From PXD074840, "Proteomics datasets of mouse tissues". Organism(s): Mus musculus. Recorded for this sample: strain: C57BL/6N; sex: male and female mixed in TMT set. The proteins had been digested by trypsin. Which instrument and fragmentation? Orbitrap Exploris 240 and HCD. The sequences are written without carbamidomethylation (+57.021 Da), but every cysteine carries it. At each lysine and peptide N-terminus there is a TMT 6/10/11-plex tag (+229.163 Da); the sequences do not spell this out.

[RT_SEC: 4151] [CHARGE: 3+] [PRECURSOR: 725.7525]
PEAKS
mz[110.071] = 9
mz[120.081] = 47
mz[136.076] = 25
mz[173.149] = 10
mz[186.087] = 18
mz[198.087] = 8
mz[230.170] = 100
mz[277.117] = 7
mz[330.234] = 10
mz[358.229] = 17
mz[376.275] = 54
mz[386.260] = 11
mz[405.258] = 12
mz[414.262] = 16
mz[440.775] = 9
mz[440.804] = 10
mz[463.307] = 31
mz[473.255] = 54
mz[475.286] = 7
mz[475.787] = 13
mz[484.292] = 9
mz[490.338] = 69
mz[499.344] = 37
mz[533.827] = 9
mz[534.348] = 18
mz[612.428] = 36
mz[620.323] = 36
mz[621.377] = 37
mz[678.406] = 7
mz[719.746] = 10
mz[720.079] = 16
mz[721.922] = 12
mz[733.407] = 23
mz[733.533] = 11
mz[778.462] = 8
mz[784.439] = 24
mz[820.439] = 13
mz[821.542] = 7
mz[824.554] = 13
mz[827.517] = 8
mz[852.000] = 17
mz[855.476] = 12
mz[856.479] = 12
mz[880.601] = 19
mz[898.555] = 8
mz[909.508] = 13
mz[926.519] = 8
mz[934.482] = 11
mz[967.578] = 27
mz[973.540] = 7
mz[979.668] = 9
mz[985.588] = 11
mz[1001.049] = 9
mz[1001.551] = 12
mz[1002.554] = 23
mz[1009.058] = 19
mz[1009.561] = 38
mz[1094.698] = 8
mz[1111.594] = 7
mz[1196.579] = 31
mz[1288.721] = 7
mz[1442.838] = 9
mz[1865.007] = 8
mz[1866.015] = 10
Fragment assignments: y1 +K = 376.28; y2 +K = 733.53; y3 +F = 880.60; y3 2+ = 440.80; y4 +V = 979.67; y4 2+ = 490.34; y5 +D = 1094.70; y7 2+ +NF = 678.41; y8 +S = 1442.84; y8 2+ = 721.92; y9 2+ +L = 778.46; y10 2+ +F = 852.00; y11 2+ +D = 909.51; b1 +Q = 358.23; b2 +D = 473.26; b3 +F = 620.32; b4 +L = 733.41; b5 +S = 820.44; b6 +N = 934.48; b8 +FD = 1196.58; a1 = 330.23; precursor-H2O 3+ = 719.75; precursor-NH3 3+ = 720.08; imm. F = 120.08; cleaved tag = 230.17
Candidates, best first:
1. QDFLSNFDVFKK (confident)
Elemental formula: C94[13C]12H162N19[15N]3O26
Theoretical neutral mass: 2174.2344 Da
Precursor error: +0.6 ppm
Intensity explained: 51%
Backbone bonds with an ion: 11 of 11
Protein: Sodium-coupled monocarboxylate transporter 1 (Slc5a8, Q8BYF6)
Organism: Mus musculus
Measured neutral mass: 2174.236 Da